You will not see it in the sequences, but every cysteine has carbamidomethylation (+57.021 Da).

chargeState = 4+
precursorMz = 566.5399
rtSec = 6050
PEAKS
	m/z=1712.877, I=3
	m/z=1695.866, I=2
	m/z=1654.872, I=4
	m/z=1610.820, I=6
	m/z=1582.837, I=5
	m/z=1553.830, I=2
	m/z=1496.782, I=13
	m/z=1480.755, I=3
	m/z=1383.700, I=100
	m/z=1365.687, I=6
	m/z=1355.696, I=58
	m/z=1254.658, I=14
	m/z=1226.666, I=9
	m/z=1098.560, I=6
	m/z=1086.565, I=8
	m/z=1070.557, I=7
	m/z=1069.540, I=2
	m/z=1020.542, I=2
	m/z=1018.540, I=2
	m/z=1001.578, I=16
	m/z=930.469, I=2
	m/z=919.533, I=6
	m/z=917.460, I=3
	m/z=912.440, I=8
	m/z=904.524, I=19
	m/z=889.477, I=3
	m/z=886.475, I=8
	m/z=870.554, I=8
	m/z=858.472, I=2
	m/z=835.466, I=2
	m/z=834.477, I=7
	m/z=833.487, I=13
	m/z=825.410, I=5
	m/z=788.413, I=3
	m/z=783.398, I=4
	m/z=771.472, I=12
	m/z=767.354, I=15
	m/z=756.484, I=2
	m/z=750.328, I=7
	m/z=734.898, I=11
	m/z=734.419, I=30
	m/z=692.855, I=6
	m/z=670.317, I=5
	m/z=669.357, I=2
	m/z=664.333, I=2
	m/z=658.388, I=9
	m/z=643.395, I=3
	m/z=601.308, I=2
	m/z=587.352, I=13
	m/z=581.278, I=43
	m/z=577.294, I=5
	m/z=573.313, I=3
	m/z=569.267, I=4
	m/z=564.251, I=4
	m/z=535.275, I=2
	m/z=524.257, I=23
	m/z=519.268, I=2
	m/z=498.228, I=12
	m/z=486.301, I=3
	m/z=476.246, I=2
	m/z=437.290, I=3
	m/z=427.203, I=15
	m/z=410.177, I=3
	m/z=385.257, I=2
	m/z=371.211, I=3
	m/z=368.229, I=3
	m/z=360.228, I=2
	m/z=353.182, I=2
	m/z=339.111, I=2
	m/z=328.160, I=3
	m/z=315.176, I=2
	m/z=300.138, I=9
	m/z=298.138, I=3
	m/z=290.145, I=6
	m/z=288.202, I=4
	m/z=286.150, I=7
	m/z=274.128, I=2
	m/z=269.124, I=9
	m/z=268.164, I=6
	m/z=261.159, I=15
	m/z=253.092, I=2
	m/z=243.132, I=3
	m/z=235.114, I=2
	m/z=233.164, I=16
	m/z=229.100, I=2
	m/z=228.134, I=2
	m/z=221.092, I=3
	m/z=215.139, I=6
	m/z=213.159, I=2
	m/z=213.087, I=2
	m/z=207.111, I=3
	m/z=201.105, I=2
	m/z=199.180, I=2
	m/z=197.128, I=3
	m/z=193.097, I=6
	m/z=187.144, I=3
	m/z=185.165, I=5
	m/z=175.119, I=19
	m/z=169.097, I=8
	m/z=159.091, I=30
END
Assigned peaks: y1 = 175.119, y2 = 290.145, y3 = 427.203, y4 = 524.257, y5 = 581.278, y6 = 767.354, y12 = 1480.755, b2 = 286.150, b4 = 498.228, b5 = 569.267, b6 = 670.317, b7 = 783.398, b8 = 930.469, b9 = 1086.565, b11 = 1254.658, b12 = 1383.700, b13 = 1496.782, y3-NH3 = 410.177, y5-NH3 = 564.251, y6-NH3 = 750.328, y13-H2O²⁺ = 788.413, b2-NH3 = 269.124, b9-NH3 = 1069.540, b9-NH3²⁺ = 535.275, b12-H2O = 1365.687, a11 = 1226.666, a12 = 1355.696, internal PA = 169.097, internal TI-CO = 187.144, internal TI-H2O = 197.128, internal PD = 213.087, internal TI = 215.139, internal EI = 243.132, internal HD = 253.092, internal PAE = 298.138, imm. W = 159.091
Peptide call: ERPDATIFRPAEIWGPHDR
Conf.: confident
Monoisotopic mass: 2262.1294 Da
Intensity explained: 57%
Bonds covered: 15 of 18
Observed mass: 2262.130 Da
Residues whose order the peaks leave open: E1-R2, P3-D4, P10-A11
Likely co-fragmented peptide: IFVLAQQLAK, charge 2, m/z 565.85; its peaks: b2 = 261.159, b3 = 360.228, y5 = 587.352, y6 = 658.388, y7 = 771.472

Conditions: Organism(s): Schistosoma mansoni. The sample: material: male head; time: adult, 45 days after mouse infection; sex: male. Cleavage enzyme: trypsin.